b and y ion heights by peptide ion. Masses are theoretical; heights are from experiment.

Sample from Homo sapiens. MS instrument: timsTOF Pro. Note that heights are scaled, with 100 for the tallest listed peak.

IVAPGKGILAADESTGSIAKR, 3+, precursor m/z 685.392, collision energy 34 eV
  284.197 (35) b3
  366.722 (69) y7++
  368.739 (80) b8++
  374.251 (29) y3
  410.238 (53) y8++
  425.281 (74) b9++
  474.759 (75) y9++
  487.335 (56) y4
  496.319 (73) b11++
  553.832 (20) b12++
  566.366 (47) b6
  567.791 (52) y11++
  574.367 (18) y5
  603.310 (91) y12++
  631.389 (39) y6
  732.436 (52) y7
  736.472 (93) b8
  819.468 (50) y8
  837.463 (28) y17++
  849.556 (22) b9
  885.989 (100) y18++
  920.593 (53) b10
  921.508 (60) y19++
  948.511 (41) y9
  971.042 (48) y20++
  1063.538 (30) y10
  1106.657 (42) b12
  1134.575 (24) y11
  1205.612 (48) y12
  1235.699 (42) b13
  1318.696 (35) y13
  1423.779 (41) b15
  1488.802 (37) y15

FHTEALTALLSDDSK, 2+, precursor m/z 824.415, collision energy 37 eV
  234.145 (34) y2
  285.135 (100) b2
  386.182 (42) b3
  464.199 (33) y4
  515.225 (35) b4
  551.231 (15) y5
  586.262 (43) b5
  664.315 (56) y6
  699.346 (41) b6
  777.399 (23) y7
  800.394 (6) b7
  848.436 (14) y8
  871.431 (32) b8
  949.484 (17) y9
  984.515 (26) b9
  1062.568 (13) y10
  1097.599 (9) b10
  1133.605 (6) y11
  1262.647 (30) y12
  1299.658 (6) b12
  1363.695 (25) y13
  1414.685 (23) b13

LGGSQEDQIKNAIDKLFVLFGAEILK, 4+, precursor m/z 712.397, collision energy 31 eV
  373.281 (30) y3
  573.361 (11) y5
  621.310 (48) b12++
  630.382 (21) y6
  677.852 (90) b13++
  777.451 (49) y7
  799.413 (49) b15++
  839.003 (55) y15++
  890.535 (12) y8
  989.603 (100) y9
  1136.671 (33) y10

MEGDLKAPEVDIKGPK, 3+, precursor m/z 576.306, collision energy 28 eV
  261.090 (54) b2
  318.112 (31) b3
  378.734 (7) y7++
  429.282 (33) y4
  491.782 (100) y9++
  527.301 (38) y10++
  542.366 (30) y5
  546.223 (33) b5
  591.348 (18) y11++
  593.276 (44) b11++
  647.890 (46) y12++
  657.393 (67) y6
  674.318 (51) b6
  705.404 (15) y13++
  733.914 (31) y14++
  745.355 (18) b7
  756.461 (38) y7
  798.436 (98) y15++
  885.504 (21) y8
  971.450 (18) b9
  982.557 (39) y9
  1053.594 (55) y10
  1181.689 (36) y11
  1185.546 (65) b11
  1298.630 (7) b12

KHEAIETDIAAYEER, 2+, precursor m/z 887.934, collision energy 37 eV
  395.204 (73) b3
  433.204 (71) y3
  466.241 (71) b4
  579.325 (12) b5
  596.267 (24) y4
  667.305 (100) y5
  708.367 (45) b6
  738.342 (60) y6
  851.426 (52) y7
  1179.600 (27) b11
  1196.543 (12) y10
  1309.627 (40) y11
  1380.664 (29) y12
  1509.707 (15) y13

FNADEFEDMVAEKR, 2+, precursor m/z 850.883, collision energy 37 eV
  262.119 (63) b2
  303.214 (66) y2
  333.156 (37) b3
  432.257 (35) y3
  448.183 (74) b4
  503.294 (63) y4
  577.225 (100) b5
  602.362 (20) y5
  724.294 (42) b6
  733.403 (75) y6
  848.429 (62) y7
  853.336 (36) b7
  968.363 (51) b8
  977.472 (43) y8
  1099.404 (28) b9
  1124.541 (73) y9
  1253.583 (27) y10
  1368.610 (20) y11
  1398.552 (19) b12
  1439.647 (17) y12
  1553.690 (9) y13

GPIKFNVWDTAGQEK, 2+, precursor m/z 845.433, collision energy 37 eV
  268.166 (26) b3
  276.155 (29) y2
  396.261 (33) b4
  461.235 (10) y4
  532.273 (55) y5
  543.329 (53) b5
  633.320 (78) y6
  657.372 (60) b6
  748.347 (27) y7
  756.440 (49) b7
  934.427 (100) y8
  942.520 (42) b8
  1033.495 (50) y9
  1057.547 (50) b9
  1147.538 (55) y10
  1229.631 (33) b11
  1286.653 (35) b12
  1294.606 (55) y11
  1414.711 (33) b13
  1422.701 (10) y12

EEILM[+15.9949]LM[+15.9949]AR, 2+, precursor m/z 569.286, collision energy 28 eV
  485.261 (88) b4
  506.276 (100) y4
  632.296 (55) b5
  653.311 (25) y5
  766.395 (40) y6
  879.479 (39) y7

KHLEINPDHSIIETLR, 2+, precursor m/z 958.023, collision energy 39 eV
  621.372 (47) b5
  631.377 (86) y5
  968.552 (30) y8
  1180.632 (100) y10
  1294.675 (29) y11

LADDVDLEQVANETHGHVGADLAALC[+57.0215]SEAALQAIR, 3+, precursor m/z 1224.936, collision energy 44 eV
  359.240 (40) y3
  1118.562 (40) y10
  1150.543 (78) b22++
  1186.062 (17) b23++
  1231.646 (36) y11
  1412.654 (81) b13
  1501.693 (40) b29++
  1537.212 (79) b30++
  1593.754 (100) b31++
  1650.761 (21) b15

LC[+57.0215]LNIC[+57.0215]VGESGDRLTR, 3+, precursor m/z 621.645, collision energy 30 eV
  495.752 (26) y9++
  545.286 (37) y10++
  545.352 (9) y4
  614.333 (6) b5
  625.301 (21) y11++
  681.843 (63) y12++
  738.865 (36) y13++
  795.407 (54) y14++
  875.422 (100) y15++
  1089.565 (30) y10

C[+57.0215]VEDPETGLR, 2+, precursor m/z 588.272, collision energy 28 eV
  260.106 (83) b2
  389.149 (48) b3
  446.272 (39) y4
  504.176 (11) b4
  575.315 (37) y5
  672.367 (84) y6
  730.271 (21) b6
  787.394 (72) y7
  888.340 (77) b8
  916.437 (100) y8
  1015.505 (22) y9

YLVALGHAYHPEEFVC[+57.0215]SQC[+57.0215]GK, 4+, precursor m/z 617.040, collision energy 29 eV
  364.165 (12) y3
  492.223 (58) y4
  579.255 (73) y5
  622.258 (82) y10++
  676.343 (24) b12++
  739.286 (64) y6
  754.425 (95) b7
  814.399 (100) b14++
  838.355 (25) y7
  924.893 (43) y15++
  1045.465 (64) y18++
  1125.584 (51) b10
  1243.508 (12) y10

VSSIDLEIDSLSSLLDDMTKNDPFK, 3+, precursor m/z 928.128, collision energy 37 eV
  391.234 (81) y3
  502.251 (43) b5
  615.335 (49) b6
  620.304 (23) y5
  718.858 (53) y12++
  744.377 (52) b7
  762.374 (49) y13++
  805.890 (100) y14++
  849.446 (49) y7
  857.461 (41) b8
  905.948 (34) y16++
  963.462 (23) y17++
  972.488 (9) b9
  1020.004 (57) y18++
  1084.525 (65) y19++
  1141.067 (67) y20++
  1198.581 (68) y21++
  1255.123 (39) y22++
  1298.639 (46) y23++
  1342.155 (52) y24++
  1523.741 (43) y13